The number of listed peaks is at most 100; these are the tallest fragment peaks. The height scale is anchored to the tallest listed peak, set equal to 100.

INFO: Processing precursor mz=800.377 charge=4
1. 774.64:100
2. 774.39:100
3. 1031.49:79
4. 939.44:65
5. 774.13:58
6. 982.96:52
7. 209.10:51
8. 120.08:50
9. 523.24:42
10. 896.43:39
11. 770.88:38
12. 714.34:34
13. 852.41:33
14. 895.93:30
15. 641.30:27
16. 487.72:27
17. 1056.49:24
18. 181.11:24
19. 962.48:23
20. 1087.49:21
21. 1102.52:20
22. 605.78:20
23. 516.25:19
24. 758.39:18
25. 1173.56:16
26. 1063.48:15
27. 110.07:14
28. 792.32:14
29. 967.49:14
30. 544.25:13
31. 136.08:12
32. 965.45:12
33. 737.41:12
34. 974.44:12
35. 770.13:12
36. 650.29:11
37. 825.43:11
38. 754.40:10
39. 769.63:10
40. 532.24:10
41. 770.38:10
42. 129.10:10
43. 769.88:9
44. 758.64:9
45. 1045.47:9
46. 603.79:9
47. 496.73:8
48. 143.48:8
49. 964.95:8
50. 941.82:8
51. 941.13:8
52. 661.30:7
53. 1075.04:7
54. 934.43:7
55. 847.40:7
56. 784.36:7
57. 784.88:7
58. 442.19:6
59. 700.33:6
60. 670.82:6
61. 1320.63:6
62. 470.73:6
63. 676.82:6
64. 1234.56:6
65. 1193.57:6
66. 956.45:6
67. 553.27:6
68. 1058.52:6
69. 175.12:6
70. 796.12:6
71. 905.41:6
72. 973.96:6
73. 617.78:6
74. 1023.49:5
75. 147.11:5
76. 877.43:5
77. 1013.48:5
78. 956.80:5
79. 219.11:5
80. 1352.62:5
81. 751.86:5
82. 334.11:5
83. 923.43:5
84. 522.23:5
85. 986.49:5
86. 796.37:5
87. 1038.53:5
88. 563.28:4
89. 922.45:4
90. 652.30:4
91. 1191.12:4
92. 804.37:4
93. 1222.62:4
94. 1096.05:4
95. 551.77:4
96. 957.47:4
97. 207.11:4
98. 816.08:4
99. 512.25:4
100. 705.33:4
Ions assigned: 110.07: Imm-H; 120.08: Imm-F; 136.08: Imm-Y; 175.12: y1; 334.11: int(ADM[Oxidation]); 470.73: b9++; 544.25: b10++; 563.28: y9++; 617.78: b11++; 652.30: b12-H2O++; 661.30: b12++; 670.82: y11++; 705.33: y12-H2O++; 714.34: y12++; 737.41: y6; 754.40: b7; 770.88: y13++; 796.12: prec-NH3++++; 796.37: prec-NH3++++ M+1; 825.43: b8; 852.41: y14++; 895.93: y15++; 896.43: y15++ M+1; 922.45: b9-H2O; 939.44: y16++; 973.96: y17-H2O++; 974.44: y17-NH3++; 982.96: y17++; 1023.49: b10-CH4SO; 1056.49: y18++; 1087.49: b10; 1234.56: b11
Top candidate: MSTLHALADM[Oxidation]FSSSYLSQSLC[Carbamidomethyl]DTFASRR (90%)
Calculated mass: 3197.4580 Da
Cleavages seen: 14 of 27
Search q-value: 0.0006
Protein: Condensin complex subunit 1 (dpy-28, Q9U2M1)
Measured neutral mass: 3197.479 Da
Order not shown by the fragments: M1-L7, Q18-S19, L20-D22, T23-R27

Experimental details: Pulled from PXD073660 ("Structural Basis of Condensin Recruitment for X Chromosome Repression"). Species sampled: Caenorhabditis elegans. Sample details: treatment: BS3 cross-linking; dose: 0.5 mM BS3; extract: in-gel trypsin digest of cross-linked bands. Digestion of the proteins employed trypsin. Data acquired on Orbitrap Ascend.